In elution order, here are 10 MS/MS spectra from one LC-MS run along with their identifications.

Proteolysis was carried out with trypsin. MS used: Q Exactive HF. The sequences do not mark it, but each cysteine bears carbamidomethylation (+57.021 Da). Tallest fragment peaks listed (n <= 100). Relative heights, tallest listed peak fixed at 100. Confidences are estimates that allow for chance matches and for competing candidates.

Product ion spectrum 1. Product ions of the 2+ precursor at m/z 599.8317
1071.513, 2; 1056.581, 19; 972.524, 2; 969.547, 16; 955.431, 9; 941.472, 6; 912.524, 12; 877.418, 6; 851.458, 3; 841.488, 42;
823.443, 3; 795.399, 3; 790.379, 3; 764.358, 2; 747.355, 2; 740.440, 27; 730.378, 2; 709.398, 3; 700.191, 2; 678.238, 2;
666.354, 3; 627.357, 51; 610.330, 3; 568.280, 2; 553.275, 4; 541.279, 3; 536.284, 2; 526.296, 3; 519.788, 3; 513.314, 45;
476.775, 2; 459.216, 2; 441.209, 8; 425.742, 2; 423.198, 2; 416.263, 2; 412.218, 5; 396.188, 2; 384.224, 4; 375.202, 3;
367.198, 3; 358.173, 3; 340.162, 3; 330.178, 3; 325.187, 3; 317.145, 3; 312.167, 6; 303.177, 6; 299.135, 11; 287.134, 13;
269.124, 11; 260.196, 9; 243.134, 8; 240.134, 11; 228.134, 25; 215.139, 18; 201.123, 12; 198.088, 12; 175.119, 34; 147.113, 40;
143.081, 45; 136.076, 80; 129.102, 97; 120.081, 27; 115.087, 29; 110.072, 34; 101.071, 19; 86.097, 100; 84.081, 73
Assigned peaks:
175.119 → y1 +R
303.177 → y2 +Q
416.263 → y3 +I
513.314 → y4 +P
627.357 → y5 +N
740.440 → y6 +I
841.488 → y7 +T
912.524 → y8 +A
969.547 → y9 +G
1056.581 → y10 +S
143.081 → b2 +AA
287.134 → b4 +SG
358.173 → b5 +A
459.216 → b6 +T
610.330 → y5-17
519.788 → y10-18(2+)
269.124 → b4-18
340.162 → b5-18
441.209 → b6-18
115.087 → a2
330.178 → a5
215.139 → int. TI
228.134 → int. IN
317.145 → int. SGAT
325.187 → int. INP
86.097 → Imm-L/I
101.071 → Imm-Q
Interpretation: AASGATINPIQR (confidence 99%)

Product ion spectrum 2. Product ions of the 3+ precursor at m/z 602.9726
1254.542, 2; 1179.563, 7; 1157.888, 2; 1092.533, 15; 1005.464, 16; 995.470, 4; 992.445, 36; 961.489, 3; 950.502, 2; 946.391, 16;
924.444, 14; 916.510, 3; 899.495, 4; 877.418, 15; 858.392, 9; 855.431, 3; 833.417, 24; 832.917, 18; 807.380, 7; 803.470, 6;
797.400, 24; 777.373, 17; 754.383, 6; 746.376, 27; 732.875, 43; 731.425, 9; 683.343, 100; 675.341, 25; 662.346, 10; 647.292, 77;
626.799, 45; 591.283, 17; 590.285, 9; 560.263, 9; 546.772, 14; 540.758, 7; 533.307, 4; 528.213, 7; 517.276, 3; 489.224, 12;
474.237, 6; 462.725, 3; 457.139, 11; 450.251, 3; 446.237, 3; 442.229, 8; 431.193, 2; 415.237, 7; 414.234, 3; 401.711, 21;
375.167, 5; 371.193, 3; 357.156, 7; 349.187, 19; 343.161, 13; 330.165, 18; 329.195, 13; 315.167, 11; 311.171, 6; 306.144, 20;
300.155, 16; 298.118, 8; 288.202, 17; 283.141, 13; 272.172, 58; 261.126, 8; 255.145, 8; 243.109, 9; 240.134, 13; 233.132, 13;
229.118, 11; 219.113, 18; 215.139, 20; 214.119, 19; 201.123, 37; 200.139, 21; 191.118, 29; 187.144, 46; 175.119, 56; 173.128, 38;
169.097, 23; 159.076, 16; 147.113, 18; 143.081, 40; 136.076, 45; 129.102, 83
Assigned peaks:
147.113 → y1 +K
533.307 → y4 +ETR
662.346 → y5 +E
777.373 → y6 +D
924.444 → y7 +F
462.725 → y7(2+)
995.470 → y8 +A
1092.533 → y9 +P
546.772 → y9(2+)
1179.563 → y10 +S
590.285 → y10(2+)
200.139 → b2 +AK
129.102 → y1-18
311.171 → b3-18
349.187 → b6-18(2+)
Interpretation: AKEWLSPAFDEETRK (confidence 90%)

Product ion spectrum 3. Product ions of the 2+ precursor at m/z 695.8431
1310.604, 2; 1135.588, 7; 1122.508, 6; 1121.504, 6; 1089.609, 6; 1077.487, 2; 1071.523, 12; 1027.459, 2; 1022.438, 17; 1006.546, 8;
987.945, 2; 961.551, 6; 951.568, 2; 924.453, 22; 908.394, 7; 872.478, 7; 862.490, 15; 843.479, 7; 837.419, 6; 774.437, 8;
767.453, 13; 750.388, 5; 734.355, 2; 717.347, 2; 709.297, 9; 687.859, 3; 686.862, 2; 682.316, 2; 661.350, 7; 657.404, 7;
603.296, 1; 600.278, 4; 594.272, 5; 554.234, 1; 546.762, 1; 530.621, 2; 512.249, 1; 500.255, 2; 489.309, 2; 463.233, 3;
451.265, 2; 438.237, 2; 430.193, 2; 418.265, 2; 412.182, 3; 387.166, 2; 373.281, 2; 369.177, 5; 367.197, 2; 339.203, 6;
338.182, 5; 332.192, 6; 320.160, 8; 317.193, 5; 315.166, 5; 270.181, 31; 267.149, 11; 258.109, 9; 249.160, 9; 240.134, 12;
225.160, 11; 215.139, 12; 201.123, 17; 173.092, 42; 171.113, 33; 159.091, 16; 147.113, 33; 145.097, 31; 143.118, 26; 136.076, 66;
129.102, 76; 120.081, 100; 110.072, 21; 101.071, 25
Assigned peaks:
147.113 → y1 +K
332.192 → y3 +QG
463.233 → y4 +M
594.272 → y5 +M
709.297 → y6 +D
908.394 → y8 +AQ
1022.438 → y9 +N
1121.504 → y10 +V
171.113 → b2 +GL
270.181 → b3 +V
129.102 → y1-18
315.166 → y3-17
143.118 → a2
101.071 → Imm-Q
1122.508 → y10 M+1
Interpretation: GLVVNAQDMMQGK (confidence 99%)

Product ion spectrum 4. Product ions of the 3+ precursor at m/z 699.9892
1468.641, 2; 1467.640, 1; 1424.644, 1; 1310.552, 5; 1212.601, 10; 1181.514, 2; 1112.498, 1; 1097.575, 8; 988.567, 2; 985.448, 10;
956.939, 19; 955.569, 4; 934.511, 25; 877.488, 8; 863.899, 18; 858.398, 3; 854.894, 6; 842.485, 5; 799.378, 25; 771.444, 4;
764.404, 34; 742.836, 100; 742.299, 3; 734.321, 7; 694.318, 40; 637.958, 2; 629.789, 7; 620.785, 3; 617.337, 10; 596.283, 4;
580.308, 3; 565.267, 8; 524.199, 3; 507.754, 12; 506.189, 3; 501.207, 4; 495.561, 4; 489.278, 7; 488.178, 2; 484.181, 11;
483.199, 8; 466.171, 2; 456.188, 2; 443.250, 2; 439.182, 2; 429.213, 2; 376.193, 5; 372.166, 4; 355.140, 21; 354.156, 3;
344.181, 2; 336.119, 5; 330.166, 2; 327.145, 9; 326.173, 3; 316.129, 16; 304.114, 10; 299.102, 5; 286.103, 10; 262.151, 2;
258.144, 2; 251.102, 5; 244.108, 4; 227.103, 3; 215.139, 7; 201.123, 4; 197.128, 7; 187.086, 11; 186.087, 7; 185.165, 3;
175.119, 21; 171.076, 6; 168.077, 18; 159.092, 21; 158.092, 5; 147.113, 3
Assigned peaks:
175.119 → y1 +R
580.308 → y4 +YLE
858.398 → y6 +DY
507.754 → y7(2+) +R
565.267 → y8(2+) +D
629.789 → y9(2+) +E
742.836 → y11(2+) +PE
799.378 → y12(2+) +I
863.899 → y13(2+) +E
956.939 → y14(2+) +W
985.448 → y15(2+) +G
186.087 → b2 +QG
372.166 → b3 +W
501.207 → b4 +E
620.785 → b10(2+)
1112.498 → y8-17
1467.640 → y11-17
734.321 → y11-17(2+)
854.894 → y13-18(2+)
168.077 → b2-18
354.156 → b3-18
355.140 → b3-17
483.199 → b4-18
484.181 → b4-17
596.283 → b5-18
158.092 → a2
227.103 → int. PE
244.108 → int. GW
316.129 → int. WE
429.213 → int. WEI
742.299 → int. PEEDRD
159.092 → Imm-W
1468.641 → y11-17 M+1
Interpretation: QGWEIPEEDRDYYLER (confidence 99%)
Another precursor seems to contribute: STDYGIFQINSR/2 at m/z 700.85, with y2 262.151, b3 304.114, y3 376.193, y4 489.278, b5 524.199, y5 617.337, y6 764.404, y7 877.488, y8 934.511, y9 1097.575, y10 1212.601

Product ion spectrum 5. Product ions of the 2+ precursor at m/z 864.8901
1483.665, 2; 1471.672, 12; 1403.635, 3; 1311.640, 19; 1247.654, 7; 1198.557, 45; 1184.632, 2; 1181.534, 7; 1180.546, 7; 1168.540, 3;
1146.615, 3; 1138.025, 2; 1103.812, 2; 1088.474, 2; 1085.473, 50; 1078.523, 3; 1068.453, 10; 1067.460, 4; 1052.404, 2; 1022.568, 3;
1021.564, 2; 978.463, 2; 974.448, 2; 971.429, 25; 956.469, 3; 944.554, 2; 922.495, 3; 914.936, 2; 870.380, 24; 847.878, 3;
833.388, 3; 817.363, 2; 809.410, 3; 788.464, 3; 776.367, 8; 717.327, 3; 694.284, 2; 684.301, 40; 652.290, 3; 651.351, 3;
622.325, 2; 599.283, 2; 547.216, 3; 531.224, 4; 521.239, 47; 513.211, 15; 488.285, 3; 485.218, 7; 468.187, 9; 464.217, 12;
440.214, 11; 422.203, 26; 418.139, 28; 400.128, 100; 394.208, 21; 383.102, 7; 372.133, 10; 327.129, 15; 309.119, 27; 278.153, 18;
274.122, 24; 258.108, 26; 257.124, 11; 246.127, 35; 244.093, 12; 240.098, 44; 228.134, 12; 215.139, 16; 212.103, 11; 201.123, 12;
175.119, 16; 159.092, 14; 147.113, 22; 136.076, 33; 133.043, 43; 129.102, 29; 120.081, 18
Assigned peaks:
147.113 → y1 +K
278.153 → y2 +M
464.217 → y4 +GE
521.239 → y5 +G
684.301 → y6 +Y
870.380 → y7 +W
971.429 → y8 +T
1085.473 → y9 +N
1198.557 → y10 +I
1311.640 → y11 +I
1471.672 → y12 +C
258.108 → b2 +EQ
418.139 → b3 +C
531.224 → b4 +I
129.102 → y1-18
1067.460 → y9-18
1068.453 → y9-17
1180.546 → y10-18
1181.534 → y10-17
240.098 → b2-18
400.128 → b3-18
513.211 → b4-18
228.134 → int. IN
244.093 → int. GGE
246.127 → int. CI-28
274.122 → int. CI
133.043 → Imm-C(cam)
136.076 → Imm-Y
159.092 → Imm-W
Interpretation: EQCIINTWYGGEMK (confidence 99%)

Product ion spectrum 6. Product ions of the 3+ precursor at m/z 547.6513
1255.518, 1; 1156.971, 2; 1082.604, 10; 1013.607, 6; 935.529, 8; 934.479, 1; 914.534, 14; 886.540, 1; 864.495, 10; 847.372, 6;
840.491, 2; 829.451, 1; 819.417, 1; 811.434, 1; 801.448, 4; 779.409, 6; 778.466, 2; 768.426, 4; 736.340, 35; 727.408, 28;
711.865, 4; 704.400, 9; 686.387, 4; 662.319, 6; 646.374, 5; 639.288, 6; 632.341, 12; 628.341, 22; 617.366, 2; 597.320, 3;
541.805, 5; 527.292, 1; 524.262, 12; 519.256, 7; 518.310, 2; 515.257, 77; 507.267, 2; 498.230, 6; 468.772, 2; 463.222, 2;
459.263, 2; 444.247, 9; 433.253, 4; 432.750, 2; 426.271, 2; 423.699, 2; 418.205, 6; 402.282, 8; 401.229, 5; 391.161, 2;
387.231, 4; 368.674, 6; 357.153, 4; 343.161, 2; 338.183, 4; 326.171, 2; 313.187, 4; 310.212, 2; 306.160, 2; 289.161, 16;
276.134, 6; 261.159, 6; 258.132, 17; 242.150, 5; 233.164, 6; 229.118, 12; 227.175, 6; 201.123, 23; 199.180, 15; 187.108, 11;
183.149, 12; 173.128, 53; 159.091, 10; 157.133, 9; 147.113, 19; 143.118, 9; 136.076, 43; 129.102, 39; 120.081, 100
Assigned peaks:
289.161 → y2 +NR
418.205 → y3 +E
515.257 → y4 +P
258.132 → y4(2+)
628.341 → y5 +L
727.408 → y6 +V
840.491 → y7 +I
617.366 → b5
704.400 → b6 +S
801.448 → b7 +P
401.229 → b7(2+)
914.534 → b8 +I
1013.607 → b9 +V
498.230 → y4-17
306.160 → y5-17(2+)
686.387 → b6-18
886.540 → a8
310.212 → int. PIV
463.222 → int. DLFS
120.081 → Imm-F
Interpretation: IKDLFSPIVLPENR (confidence 98%)
Another precursor seems to contribute: KNEFIFQPDWYR/3 at m/z 548.27, with y2 338.183, b4 519.256, y3 524.262, b5 632.341, y4 639.288, y5 736.340, b6 779.409

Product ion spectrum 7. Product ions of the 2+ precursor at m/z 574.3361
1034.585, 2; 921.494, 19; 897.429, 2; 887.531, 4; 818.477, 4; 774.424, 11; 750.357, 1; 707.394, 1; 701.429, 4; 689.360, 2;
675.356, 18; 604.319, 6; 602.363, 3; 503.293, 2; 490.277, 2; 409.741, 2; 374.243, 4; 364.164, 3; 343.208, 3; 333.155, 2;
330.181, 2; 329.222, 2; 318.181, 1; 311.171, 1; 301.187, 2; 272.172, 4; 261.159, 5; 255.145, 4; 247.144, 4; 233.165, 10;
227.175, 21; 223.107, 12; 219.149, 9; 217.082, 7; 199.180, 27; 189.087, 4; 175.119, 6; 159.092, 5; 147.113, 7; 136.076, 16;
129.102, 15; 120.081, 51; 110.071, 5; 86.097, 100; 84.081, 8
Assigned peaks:
175.119 → y1 +R
272.172 → y2 +P
343.208 → y3 +A
490.277 → y4 +F
604.319 → y5 +N
675.356 → y6 +A
774.424 → y7 +V
921.494 → y8 +F
1034.585 → y9 +L
227.175 → b2 +IL
374.243 → b3 +F
255.145 → y2-17
199.180 → a2
219.149 → int. FV-28
233.165 → int. LF-28
247.144 → int. FV
261.159 → int. LF
318.181 → int. FVA
333.155 → int. ANF
86.097 → Imm-L/I
120.081 → Imm-F
Interpretation: ILFVANFAPR (confidence 99%)

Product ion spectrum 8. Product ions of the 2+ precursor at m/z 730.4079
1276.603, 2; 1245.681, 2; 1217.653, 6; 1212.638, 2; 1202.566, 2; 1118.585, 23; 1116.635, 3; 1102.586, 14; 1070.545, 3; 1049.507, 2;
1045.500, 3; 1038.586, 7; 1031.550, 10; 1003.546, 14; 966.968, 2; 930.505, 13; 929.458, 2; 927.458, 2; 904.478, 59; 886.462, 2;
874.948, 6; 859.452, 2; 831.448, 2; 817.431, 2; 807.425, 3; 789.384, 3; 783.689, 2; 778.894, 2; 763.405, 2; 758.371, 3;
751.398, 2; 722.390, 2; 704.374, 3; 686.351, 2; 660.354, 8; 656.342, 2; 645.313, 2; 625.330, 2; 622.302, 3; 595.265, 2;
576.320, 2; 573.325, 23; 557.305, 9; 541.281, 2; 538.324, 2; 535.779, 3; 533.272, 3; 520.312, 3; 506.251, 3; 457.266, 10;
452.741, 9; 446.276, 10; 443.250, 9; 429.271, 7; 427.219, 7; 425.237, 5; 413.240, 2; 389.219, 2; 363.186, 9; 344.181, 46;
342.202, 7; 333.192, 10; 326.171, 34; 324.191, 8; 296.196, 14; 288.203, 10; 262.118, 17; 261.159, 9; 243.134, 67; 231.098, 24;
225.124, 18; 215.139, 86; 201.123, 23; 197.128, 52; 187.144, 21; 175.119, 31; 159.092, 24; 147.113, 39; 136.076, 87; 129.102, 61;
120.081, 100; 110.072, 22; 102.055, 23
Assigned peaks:
147.113 → y1 +K
363.186 → y3 +TD
573.325 → y5 +PI
660.354 → y6 +S
807.425 → y7 +F
904.478 → y8 +P
452.741 → y8(2+)
1003.546 → y9 +V
1116.635 → y10 +I
1245.681 → y11 +E
215.139 → b2 +LT
344.181 → b3 +E
457.266 → b4 +I
129.102 → y1-18
886.462 → y8-18
197.128 → b2-18
326.171 → b3-18
538.324 → b5-18
187.144 → a2
429.271 → a4
225.124 → int. EI-18
231.098 → int. TE
243.134 → int. EI
324.191 → int. EIV-18
342.202 → int. EIV
427.219 → int. PITD
443.250 → int. TEIV
102.055 → Imm-E
120.081 → Imm-F
Interpretation: LTEIVPFSPITDK (confidence 99%)

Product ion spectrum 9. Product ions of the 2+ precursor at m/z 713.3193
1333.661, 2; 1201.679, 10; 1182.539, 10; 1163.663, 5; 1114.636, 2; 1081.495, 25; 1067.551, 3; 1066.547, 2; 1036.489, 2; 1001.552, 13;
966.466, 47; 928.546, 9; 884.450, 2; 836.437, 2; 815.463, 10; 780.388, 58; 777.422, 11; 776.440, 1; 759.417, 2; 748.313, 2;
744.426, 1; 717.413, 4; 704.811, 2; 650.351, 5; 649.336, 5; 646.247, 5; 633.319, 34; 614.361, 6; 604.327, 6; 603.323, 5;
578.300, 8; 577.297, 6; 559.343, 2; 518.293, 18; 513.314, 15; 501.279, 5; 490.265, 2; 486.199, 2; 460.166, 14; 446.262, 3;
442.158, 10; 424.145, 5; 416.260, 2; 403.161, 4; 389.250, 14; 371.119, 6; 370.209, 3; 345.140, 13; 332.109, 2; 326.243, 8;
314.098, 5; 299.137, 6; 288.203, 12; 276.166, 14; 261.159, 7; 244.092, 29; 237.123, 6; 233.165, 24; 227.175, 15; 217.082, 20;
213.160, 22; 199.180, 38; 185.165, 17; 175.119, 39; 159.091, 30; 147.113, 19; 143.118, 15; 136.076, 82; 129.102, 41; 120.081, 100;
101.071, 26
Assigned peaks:
175.119 → y1 +R
276.166 → y2 +T
389.250 → y3 +I
518.293 → y4 +E
633.319 → y5 +D
780.388 → y6 +F
966.466 → y7 +W
1081.495 → y8 +D
1182.539 → y9 +T
244.092 → b3 +AGD
345.140 → b4 +T
460.166 → b5 +D
646.247 → b6 +W
442.158 → b5-18
101.071 → a2
217.082 → int. DT
314.098 → int. DTD-18
332.109 → int. DTD
403.161 → int. TDW
120.081 → Imm-F
159.091 → Imm-W
Interpretation: AGDTDWFDEITR (confidence 99%)

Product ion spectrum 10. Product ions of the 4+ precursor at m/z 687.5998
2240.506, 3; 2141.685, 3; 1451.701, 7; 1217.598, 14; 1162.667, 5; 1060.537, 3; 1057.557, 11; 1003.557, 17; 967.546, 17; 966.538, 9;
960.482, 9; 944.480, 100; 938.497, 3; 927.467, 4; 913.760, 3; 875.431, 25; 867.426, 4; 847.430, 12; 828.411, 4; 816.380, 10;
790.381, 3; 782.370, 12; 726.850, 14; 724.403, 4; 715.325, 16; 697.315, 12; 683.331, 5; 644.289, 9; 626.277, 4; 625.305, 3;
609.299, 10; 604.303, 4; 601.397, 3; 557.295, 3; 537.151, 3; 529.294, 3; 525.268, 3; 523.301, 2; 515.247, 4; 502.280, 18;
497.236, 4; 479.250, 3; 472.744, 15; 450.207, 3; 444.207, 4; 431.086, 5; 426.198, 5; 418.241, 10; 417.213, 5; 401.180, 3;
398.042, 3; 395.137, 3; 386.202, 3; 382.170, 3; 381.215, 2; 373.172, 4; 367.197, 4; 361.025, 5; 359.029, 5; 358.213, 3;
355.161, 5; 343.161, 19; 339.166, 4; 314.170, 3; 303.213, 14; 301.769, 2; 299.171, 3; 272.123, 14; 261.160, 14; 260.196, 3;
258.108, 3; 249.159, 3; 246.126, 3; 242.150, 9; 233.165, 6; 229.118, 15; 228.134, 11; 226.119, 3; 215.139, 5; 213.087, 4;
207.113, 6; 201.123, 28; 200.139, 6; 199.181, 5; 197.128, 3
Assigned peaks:
303.213 → y2 +RK
418.241 → y3 +D
604.303 → y5 +AD
847.430 → y8 +GSV
944.480 → y9 +P
472.744 → y9(2+)
1057.557 → y10 +I
529.294 → y10(2+)
1217.598 → y11 +C
609.299 → y11(2+)
1451.701 → y13 +SF
790.381 → y14(2+) +Q
875.431 → y16(2+) +GL
960.482 → y18(2+) +GI
373.172 → b4
444.207 → b5 +A
515.247 → b6 +A
644.289 → b7 +E
715.325 → b8 +A
828.411 → b9 +I
927.467 → y9-17
226.119 → b3-18
355.161 → b4-18
426.198 → b5-18
497.236 → b6-18
626.277 → b7-18
697.315 → b8-18
867.426 → b10-18
683.331 → precursor-17(4+)
228.134 → int. GIG
242.150 → int. LQ
272.123 → int. AAE
299.171 → int. GLQ
314.170 → int. EAI
343.161 → int. AAEA
386.202 → int. GLQS
395.137 → int. SFC
Interpretation: TAAEAAEAIGIGLQSFCIPGSVADDRK (confidence 99%)